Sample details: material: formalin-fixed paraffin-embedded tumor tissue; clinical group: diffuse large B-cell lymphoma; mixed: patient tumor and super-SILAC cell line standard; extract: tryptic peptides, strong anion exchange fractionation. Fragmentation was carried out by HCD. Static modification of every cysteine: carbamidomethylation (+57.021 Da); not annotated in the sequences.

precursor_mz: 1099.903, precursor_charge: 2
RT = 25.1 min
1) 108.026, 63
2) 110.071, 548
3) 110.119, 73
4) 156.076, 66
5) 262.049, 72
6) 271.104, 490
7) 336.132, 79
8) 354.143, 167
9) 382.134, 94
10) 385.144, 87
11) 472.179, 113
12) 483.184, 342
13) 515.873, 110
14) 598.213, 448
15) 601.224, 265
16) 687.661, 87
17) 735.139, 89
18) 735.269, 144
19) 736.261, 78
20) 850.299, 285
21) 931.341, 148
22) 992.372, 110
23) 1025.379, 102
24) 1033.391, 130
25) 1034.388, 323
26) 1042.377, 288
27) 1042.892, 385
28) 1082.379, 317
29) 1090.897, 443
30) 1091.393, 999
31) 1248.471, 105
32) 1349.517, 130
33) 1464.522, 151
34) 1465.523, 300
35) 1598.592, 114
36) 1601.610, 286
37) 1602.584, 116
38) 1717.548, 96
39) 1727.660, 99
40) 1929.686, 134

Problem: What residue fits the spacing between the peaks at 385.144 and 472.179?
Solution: Observed 87.035, residue mass 87.032, matched to serine (S).

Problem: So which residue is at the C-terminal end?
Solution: Aspartate (D).

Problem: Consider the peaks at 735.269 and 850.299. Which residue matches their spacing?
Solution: Observed difference: 115.030. Matching residue: aspartate (D). Residue mass: 115.027.

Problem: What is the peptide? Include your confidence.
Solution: DTHEDHDTSTENTDESNHD (secure)

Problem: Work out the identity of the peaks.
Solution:
- Imm-H, 110.071
- y(2), 271.104
- b(3)-H2O, 336.132
- b(3), 354.143
- HED internal, 382.134
- y(3), 385.144
- y(4), 472.179
- b(4), 483.184
- b(5), 598.213
- y(5), 601.224
- b(6), 735.269
- b(7), 850.299
- y(8), 931.341
- b(18)²⁺, 1033.391
- y(18)²⁺, 1042.377
- prec-H2O²⁺, 1090.897
- prec-NH3²⁺, 1091.393
- y(11), 1248.471
- y(12), 1349.517
- y(13), 1464.522
- b(13)-H2O, 1465.523
- b(14), 1598.592
- y(14), 1601.610
- b(15), 1727.660

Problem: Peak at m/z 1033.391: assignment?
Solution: What appears at m/z 1033.391 is b(18)²⁺, namely the first 18 residues (DTHEDHDTSTENTDESNH), charge 2+.

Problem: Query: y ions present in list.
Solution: y2, y3, y4, y5, y8, y11, y12, y13, y14 and y18.

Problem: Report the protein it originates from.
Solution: Ran-specific GTPase-activating protein (RANBP1, P43487), residues 6 to 24.

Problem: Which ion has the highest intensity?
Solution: At m/z 1091.393 the ion is prec-NH3²⁺, which denotes the whole peptide after loss of ammonia.